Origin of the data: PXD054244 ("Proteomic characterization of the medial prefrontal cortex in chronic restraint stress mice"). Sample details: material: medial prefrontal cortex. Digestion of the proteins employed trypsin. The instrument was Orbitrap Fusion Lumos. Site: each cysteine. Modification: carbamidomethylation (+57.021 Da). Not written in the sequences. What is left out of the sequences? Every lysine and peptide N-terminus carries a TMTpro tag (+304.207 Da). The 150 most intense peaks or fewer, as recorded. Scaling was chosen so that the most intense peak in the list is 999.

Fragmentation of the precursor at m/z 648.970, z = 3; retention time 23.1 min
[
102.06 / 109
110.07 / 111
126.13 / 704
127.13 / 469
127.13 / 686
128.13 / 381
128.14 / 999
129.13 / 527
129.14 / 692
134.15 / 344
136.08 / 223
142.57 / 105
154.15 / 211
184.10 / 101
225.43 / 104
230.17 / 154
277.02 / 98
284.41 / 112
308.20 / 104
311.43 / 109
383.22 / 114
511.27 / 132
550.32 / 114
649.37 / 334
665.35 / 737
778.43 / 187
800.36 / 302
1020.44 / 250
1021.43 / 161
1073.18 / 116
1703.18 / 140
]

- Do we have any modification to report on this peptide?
  Yes. Modification entry: oxidation on M6.

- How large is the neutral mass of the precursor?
  That works out to 1943.888 Da: (m/z − 1.00728) × 3.

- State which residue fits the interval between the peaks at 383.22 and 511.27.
  A residue mass of 128.06, that of glutamine (Q), matches the observed gap of 128.05.

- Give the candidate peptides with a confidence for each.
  {"ASSDLM[+15.9949]GYCEQHAR": "very strong"}

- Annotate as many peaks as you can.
  E immonium 102.06 | H immonium 110.07 | reporter 126.13 | reporter 127.13 | reporter 127.13 | reporter 128.13 | reporter 128.14 | reporter 129.13 | reporter 129.14 | reporter 134.15 | Y immonium 136.08 | y3 383.22 | y4 511.27 | b3 550.32 | b4 665.35 | b5 778.43 | y6 800.36 | y8 1020.44

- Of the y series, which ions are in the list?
  y3, y4, y6 and y8.